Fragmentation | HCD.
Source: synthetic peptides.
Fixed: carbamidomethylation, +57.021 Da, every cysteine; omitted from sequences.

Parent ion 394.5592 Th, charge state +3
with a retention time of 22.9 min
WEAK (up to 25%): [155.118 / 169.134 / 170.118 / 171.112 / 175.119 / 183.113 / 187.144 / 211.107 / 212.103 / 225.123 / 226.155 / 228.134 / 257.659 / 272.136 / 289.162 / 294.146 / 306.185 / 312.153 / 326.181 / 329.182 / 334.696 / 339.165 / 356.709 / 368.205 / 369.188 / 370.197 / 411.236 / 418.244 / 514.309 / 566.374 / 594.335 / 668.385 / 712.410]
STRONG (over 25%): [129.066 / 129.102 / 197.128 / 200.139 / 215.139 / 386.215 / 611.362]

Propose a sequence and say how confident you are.
- EINLTPKPNR (confidence 0.99)

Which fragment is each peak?
175.119 -> y1; 200.139 -> int(IN-CO); 212.103 -> int(PN); 215.139 -> a2; 225.123 -> b2-H2O; 226.155 -> int(PK); 228.134 -> int(IN); 257.659 -> y4(2+); 272.136 -> y2-NH3; 289.162 -> y2; 306.185 -> y5(2+); 329.182 -> a3; 339.165 -> b3-H2O; 356.709 -> y6(2+); 368.205 -> y3-H2O; 369.188 -> y3-NH3; 386.215 -> y3; 514.309 -> y4; 594.335 -> y5-NH3; 611.362 -> y5; 712.410 -> y6

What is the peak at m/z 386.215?
m/z 386.215: y3, the last 3 residues (PNR), charge 1+.

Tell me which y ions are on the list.
y1, y2, y3, y4, y5 and y6.